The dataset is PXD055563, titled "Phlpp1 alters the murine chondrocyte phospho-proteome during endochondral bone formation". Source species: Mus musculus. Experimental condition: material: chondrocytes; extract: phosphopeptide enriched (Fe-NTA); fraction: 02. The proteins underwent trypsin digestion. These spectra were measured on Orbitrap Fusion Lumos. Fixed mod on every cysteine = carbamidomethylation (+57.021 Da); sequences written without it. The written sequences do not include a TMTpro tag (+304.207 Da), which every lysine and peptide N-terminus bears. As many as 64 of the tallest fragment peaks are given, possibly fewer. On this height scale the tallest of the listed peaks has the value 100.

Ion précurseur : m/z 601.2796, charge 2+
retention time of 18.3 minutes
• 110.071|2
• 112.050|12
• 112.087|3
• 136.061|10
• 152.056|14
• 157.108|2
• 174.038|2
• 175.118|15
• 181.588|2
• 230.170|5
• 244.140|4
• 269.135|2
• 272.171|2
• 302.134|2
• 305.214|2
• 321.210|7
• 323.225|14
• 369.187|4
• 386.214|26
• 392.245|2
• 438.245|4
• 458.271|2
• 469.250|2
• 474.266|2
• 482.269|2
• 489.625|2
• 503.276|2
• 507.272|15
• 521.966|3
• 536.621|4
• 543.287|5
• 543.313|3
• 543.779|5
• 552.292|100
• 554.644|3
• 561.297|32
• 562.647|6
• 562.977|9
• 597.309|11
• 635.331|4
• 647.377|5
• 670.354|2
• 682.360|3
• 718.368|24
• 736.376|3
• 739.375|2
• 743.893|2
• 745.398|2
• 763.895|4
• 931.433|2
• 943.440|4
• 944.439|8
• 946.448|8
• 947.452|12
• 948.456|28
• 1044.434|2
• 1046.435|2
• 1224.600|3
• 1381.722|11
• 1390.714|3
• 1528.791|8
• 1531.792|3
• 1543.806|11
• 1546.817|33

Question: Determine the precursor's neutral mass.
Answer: 1200.545 Da. Working: subtract the proton mass 1.00728 from the m/z, then multiply by 2.

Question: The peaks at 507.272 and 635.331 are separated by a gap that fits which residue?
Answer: Gap: 128.059 | Match: glutamine (Q) | Residue mass: 128.059

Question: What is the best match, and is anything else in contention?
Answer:
- SDQT(ph)PNR (prob. 95%)

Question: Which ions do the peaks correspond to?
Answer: imm(R-NH3) at 112.087; y1-H2O at 157.108; y1 at 175.118; cleaved tag at 305.214; y3-NH3 at 369.187; y3 at 386.214; b1 at 392.245; y4-H3PO4 at 469.250; b2 at 507.272; parent-H3PO4 2+ at 552.292; y5-H3PO4 at 597.309; b3 at 635.331; b4-H3PO4 at 718.368

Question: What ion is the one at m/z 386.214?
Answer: The ion observed at m/z 386.214 is y3. It represents the last 3 residues (PNR), charge 1+.

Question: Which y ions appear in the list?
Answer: y1 and y3.

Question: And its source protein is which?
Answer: Zinc finger protein basonuclin-2 (Bnc2, Q8BMQ3), residues 406 to 412.

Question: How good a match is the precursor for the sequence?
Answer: The calculated m/z is 601.2803, so the error is -1.2 ppm.